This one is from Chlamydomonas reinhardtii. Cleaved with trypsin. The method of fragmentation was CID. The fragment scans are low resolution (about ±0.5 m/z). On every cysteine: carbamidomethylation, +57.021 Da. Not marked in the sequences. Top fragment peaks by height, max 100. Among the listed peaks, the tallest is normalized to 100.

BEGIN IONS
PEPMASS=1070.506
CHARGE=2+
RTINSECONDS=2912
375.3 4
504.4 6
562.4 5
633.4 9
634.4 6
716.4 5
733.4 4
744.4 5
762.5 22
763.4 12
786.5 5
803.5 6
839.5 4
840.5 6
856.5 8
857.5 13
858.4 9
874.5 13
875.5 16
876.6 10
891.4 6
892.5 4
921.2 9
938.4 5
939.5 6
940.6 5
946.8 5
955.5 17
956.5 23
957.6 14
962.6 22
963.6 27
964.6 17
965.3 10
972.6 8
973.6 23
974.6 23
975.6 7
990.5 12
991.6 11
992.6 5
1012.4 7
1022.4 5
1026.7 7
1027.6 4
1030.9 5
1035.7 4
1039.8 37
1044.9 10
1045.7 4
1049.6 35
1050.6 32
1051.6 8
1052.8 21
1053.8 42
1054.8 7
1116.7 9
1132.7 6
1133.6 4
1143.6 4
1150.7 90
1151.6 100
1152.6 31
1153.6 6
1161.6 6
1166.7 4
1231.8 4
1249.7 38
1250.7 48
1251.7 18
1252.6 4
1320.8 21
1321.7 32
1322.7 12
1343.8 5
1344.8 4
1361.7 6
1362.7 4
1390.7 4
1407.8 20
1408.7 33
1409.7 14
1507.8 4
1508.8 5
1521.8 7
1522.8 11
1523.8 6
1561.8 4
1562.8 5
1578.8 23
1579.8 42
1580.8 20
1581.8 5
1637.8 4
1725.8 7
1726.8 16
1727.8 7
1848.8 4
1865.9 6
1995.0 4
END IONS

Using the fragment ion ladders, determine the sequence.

Precursor at m/z 1070.506 and 2+, hence neutral mass 2138.997 Da.

From the C-terminus, the y series, with water plus one proton (19.018) as its origin:
y? 375.3: +356.3 = unidentified residues
y? 504.4: +129.1 = E
y? 633.4: +129.0 = E
y? 762.5: +129.1 = E
y? 875.5: +113.0 = L/I
y? 962.6: +87.1 = S
y? 1049.6: +87.0 = S
y? 1150.7: +101.1 = T
y? 1249.7: +99.0 = V
y? 1320.8: +71.1 = A
y? 1407.8: +87.0 = S
y? 1521.8: +114.0 = N
y? 1578.8: +57.0 = G
y? 1725.8: +147.0 = F
Spacing between the final y ion and MH+: 414.2 = unidentified residues

b series from the N-terminal end, starting value H+ (1.007):
b? 562.4: +561.4 = unidentified residues
b? 733.4: +171.0 = possibly G + N
b? 891.4: +158.0 = possibly A + S, or G + T
b? 990.5: +99.1 = V
b? 1507.8: +517.3 = unidentified residues

So far the sequence reads [414.2]FGNSAVTSSLEEE[356.3], with masses in place of the unread parts. L is written for L/I.

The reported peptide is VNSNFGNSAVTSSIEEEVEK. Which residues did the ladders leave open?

414.2 Da is VNSN, whose residues add up to 414.186.
356.3 Da is VEK, whose residues add up to 356.206.
The whole peptide comes to 2138.997 Da, against 2138.997 measured.

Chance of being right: 0.99
Assigned peaks:
- 375.3: y3
- 504.4: y4
- 562.4: b5
- 633.4: y5
- 716.4: b7-NH3
- 733.4: b7
- 744.4: y6-H2O
- 762.5: y6
- 763.4: y6 isotope
- 803.5: b8-NH3
- 857.5: y7-H2O
- 858.4: y7-H2O isotope
- 874.5: b9-NH3
- 875.5: y7
- 876.6: y7 isotope
- 891.4: b9
- 892.5: b9 isotope
- 962.6: y8
- 972.6: b10-H2O
- 973.6: b10-NH3
- 990.5: b10
- 1049.6: y9
- 1132.7: y10-H2O
- 1150.7: y10
- 1161.6: b12-NH3
- 1231.8: y11-H2O
- 1249.7: y11
- 1320.8: y12
- 1361.7: b14-NH3
- 1362.7: b14-NH3 isotope
- 1390.7: y13-NH3
- 1407.8: y13
- 1507.8: b15
- 1521.8: y14
- 1561.8: y15-NH3
- 1562.8: y15-NH3 isotope
- 1578.8: y15
- 1725.8: y16